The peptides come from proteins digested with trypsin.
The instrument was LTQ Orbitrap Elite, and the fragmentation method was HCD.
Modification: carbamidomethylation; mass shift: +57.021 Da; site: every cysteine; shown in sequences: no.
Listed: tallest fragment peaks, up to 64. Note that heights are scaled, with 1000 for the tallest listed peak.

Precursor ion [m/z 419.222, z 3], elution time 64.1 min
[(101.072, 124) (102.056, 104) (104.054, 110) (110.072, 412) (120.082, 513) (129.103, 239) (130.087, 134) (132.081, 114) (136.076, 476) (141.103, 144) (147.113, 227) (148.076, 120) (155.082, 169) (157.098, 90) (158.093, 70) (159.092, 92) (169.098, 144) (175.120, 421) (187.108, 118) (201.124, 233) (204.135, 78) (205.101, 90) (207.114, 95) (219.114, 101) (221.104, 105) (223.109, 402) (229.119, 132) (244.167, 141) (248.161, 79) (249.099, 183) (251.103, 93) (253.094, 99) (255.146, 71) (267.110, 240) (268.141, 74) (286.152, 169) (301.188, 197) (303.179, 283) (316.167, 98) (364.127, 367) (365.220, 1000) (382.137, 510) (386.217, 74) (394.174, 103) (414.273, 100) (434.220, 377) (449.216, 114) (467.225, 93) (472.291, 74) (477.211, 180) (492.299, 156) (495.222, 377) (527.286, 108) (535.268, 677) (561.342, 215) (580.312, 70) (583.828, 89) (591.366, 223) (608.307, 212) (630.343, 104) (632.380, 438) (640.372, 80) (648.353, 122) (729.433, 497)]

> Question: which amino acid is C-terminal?
Residue: arginine (R).

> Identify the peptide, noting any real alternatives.
EHDLLLTMQR
Conf.: 99%
Other contenders: nothing close

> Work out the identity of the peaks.
101.072 = immonium Q, 102.056 = a1, 104.054 = immonium M, 110.072 = immonium H, 158.093 = y1-17, 175.120 = y1, 249.099 = b2-18, 267.110 = b2, 286.152 = y2-17, 303.179 = y2, 316.167 = y5-17^2+, 364.127 = b3-18, 382.137 = b3, 434.220 = y3, 467.225 = a4, 477.211 = b4-18, 495.222 = b4, 535.268 = y4, 580.312 = a5, 608.307 = b5, 630.343 = y5-18, 648.353 = y5

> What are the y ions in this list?
y1, y2, y3, y4 and y5.

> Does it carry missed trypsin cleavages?
It has none.